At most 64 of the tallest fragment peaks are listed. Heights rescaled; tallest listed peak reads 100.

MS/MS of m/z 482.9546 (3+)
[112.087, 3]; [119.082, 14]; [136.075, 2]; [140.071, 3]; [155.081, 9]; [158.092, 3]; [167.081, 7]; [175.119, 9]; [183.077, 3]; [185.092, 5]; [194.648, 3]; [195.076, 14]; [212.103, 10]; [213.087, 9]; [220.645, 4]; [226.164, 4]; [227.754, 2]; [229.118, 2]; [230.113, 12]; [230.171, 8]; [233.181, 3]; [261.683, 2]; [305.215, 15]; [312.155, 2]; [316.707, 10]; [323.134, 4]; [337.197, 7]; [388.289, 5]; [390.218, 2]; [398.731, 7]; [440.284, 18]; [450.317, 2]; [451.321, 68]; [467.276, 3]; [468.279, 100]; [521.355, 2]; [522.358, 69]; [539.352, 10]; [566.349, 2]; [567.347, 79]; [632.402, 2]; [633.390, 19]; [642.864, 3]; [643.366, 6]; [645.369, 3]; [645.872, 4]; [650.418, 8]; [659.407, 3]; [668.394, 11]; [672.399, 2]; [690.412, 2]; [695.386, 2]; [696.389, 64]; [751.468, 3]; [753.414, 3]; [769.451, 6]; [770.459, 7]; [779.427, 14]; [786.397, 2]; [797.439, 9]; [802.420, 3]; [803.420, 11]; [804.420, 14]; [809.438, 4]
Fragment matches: b1 = 468.279; b2 = 567.347; y2 = 522.358; y1 = 451.321; b3 = 696.389; y3-NH3 = 633.390; a1 = 440.284; cleaved tag = 305.215; b4-H2O = 779.427; internal TQ = 230.113; a3 = 668.394; a2 = 539.352; internal TQ-H2O = 212.103; b4 = 797.439; y3 = 650.418; y1^2 = 226.164; y4 = 751.468; y2^2 = 261.683; imm(Y) = 136.075; internal VE = 229.118; y3-H2O = 632.402
Putative peptide: (+304.21)-YVETQAK(+304.21) - 0.99
Molecular formula: C53[13C]14H109N11[15N]4O19 | Mass error: +3.1 ppm | Explained intensity: 70% | Bonds covered: 6 of 6 | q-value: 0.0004 | Protein match: Eukaryotic translation initiation factor 3 subunit K (EIF3K, Q9UBQ5) | Order not shown by the fragments: none

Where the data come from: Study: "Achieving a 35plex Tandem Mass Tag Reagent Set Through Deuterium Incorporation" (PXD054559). The sample was sourced from Homo sapiens. The sample: material: cells. The proteins had been digested by trypsin. Fragmentation type: HCD.